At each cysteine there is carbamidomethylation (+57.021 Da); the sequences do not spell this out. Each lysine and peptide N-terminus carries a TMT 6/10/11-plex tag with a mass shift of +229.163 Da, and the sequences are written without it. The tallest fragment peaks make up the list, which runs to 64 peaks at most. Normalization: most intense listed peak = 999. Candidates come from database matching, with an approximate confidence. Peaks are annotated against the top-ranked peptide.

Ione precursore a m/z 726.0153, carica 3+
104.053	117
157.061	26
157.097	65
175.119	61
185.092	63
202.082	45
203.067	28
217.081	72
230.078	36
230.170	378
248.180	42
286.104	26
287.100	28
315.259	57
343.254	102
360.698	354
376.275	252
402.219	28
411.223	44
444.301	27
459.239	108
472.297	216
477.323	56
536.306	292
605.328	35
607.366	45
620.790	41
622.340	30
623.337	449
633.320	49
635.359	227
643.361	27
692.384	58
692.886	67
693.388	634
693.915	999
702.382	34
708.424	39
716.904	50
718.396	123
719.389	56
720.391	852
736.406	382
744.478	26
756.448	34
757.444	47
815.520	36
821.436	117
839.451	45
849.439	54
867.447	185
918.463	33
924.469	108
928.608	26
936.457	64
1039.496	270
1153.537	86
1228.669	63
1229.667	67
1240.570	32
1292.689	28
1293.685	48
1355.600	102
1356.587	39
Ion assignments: 104.053: imm. M | 157.097: internal PS-CO | 185.092: internal PS | 202.082: internal NS | 203.067: internal SD | 217.081: internal DT | 230.078: internal DN | 230.170: whole tag | 287.100: internal GDN | 315.259: a1 | 343.254: b1 | 360.698: y4(2+) | 376.275: y1 | 402.219: y5-H2O(2+) | 411.223: y5(2+) | 444.301: a2 | 472.297: b2 | 536.306: y2 | 605.328: y3-H2O | 607.366: a3 | 623.337: y3 | 635.359: b3 | 702.382: y4-H2O | 718.396: b4-H2O | 720.391: y4 | 736.406: b4 | 821.436: y5 | 839.451: a5 | 849.439: b5-H2O | 867.447: b5 | 924.469: b6 | 936.457: y6 | 1039.496: b7 | 1153.537: b8 | 1240.570: b9 | 1355.600: b10
Likeliest peptide: LEYTMGDNSDTPSCK (prob. 99%)
Modifications: only the fixed ones; Chemical formula: C85[13C]8H148N20[15N]2O33S2; Calculated mass: 2175.0230 Da; Share of listed intensity explained: 66%; Bonds covered: 14 of 14; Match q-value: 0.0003; Protein: Eukaryotic translation initiation factor 4 gamma 1 (EIF4G1, A0A8V0Z8Y0); Location: 1470-1484; Organism: Gallus gallus; Measured neutral mass: 2175.024 Da; Residues the ladder does not order: none

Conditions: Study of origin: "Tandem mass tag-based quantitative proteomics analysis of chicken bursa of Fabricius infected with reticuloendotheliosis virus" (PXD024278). This sample is of Gallus gallus origin. Sample details: strain: specific-pathogen-free chicken; material: bursa of Fabricius; fraction: 5. The proteins had been digested by trypsin. The measurements used Q Exactive Plus as the mass spectrometer and HCD for fragmentation.